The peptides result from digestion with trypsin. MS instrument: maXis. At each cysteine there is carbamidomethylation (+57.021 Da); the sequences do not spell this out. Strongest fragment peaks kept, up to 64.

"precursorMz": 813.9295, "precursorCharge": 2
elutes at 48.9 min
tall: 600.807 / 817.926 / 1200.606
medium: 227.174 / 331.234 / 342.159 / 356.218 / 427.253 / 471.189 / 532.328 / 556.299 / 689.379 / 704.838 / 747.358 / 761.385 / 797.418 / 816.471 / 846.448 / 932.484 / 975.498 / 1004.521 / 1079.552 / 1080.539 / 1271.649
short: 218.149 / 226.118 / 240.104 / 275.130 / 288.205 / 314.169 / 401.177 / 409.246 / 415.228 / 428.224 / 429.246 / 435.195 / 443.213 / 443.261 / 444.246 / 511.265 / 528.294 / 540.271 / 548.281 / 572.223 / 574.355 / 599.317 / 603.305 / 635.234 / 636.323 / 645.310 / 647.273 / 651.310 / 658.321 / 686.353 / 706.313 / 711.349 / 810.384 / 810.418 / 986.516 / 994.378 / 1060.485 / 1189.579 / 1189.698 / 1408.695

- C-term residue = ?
  That is arginine (R).

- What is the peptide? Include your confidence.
  LLEAPQEDAQMIIR
Certainty: very strong
Alternative assignments: none in contention

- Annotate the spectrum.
  227.174	b2
288.205	y2
314.169	internal-LEA
356.218	b3
409.246	b4-18
427.253	b4
532.328	y4
600.807	y10^2+
636.323	y11^2+
846.448	y7
975.498	y8
1200.606	y10
1271.649	y11

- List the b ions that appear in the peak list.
  b2, b3 and b4.

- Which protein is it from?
  Protein transport protein SEC23 B (SEC23B, Q8H0S3), residues 705 to 718 (not unique: other genes encoding it, 1).